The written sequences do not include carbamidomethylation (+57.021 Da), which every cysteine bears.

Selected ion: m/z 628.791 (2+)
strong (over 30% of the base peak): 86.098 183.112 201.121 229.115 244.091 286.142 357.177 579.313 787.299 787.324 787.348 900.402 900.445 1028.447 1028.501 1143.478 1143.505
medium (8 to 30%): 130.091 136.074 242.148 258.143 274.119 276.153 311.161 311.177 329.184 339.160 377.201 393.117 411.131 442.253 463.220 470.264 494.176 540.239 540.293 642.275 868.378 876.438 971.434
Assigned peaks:
276.153	y2 +EK
377.201	y3 +T
787.324	y6 +CSY
900.402	y7 +L
971.434	y8 +A
1028.447	y9 +G
1143.505	y10 +D
229.115	b2 +LD
286.142	b3 +G
357.177	b4 +A
470.264	b5 +L
339.160	b4-H2O
201.121	a2
258.143	a3
242.148	int GAL
244.091	int DGA
274.119	int LC
393.117	int CSY-H2O
411.131	int CSY
86.098	imm L/I
136.074	imm Y
Sequence: LDGALCSYTEK - 0.99
PTMs: only the fixed ones
Calculated mass: 1255.5755 Da
Intensity explained: 57%
Cleavages seen: 7 of 10
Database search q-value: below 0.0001
Protein's organism: Homo sapiens
Measured neutral mass: 1255.567 Da
Order taken from the database: C6-Y8, E10-K11

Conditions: Origin (species): Homo sapiens. Digestion of the proteins employed trypsin. Run on TripleTOF 5600.